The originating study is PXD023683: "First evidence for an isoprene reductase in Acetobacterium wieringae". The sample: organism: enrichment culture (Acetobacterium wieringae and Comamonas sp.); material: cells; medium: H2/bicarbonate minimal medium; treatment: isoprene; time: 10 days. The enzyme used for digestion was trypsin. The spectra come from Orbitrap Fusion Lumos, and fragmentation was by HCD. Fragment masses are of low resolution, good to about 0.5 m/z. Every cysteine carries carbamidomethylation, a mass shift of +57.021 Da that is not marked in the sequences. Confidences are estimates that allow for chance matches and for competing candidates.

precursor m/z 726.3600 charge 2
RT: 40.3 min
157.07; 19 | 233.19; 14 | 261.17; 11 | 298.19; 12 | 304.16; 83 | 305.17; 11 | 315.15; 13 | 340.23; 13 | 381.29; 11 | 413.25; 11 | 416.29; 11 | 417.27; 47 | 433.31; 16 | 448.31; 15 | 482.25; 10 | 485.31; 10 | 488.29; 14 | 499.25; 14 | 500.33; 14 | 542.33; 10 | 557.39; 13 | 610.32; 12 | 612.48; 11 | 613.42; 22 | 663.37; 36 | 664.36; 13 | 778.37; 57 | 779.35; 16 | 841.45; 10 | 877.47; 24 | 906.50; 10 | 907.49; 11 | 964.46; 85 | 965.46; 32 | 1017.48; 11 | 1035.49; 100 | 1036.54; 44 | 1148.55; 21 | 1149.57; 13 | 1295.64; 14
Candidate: [Carbamyl]-IFIASVDTESGNR, 90%
Modified residues: carbamylation on the N-terminus; Theoretical neutral mass: 1450.7052 Da; Error: +0.2 ppm; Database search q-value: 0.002; Observed mass: 1450.705 Da; Order not fixed by the main ion series: T8-E9, S10-R13
Identified fragments: 433.31 y4; 663.37 y6; 778.37 y7; 877.47 y8; 964.46 y9; 1035.49 y10; 1148.55 y11; 1295.64 y12; 157.07 b1; 304.16 b2; 417.27 b3; 488.29 b4; 416.29 y4-NH3; 1017.48 y10-H2O; 557.39 b5-H2O; 664.36 y6 iso1; 779.35 y7 iso1; 965.46 y9 iso1; 1036.54 y10 iso1; 1149.57 y11 iso1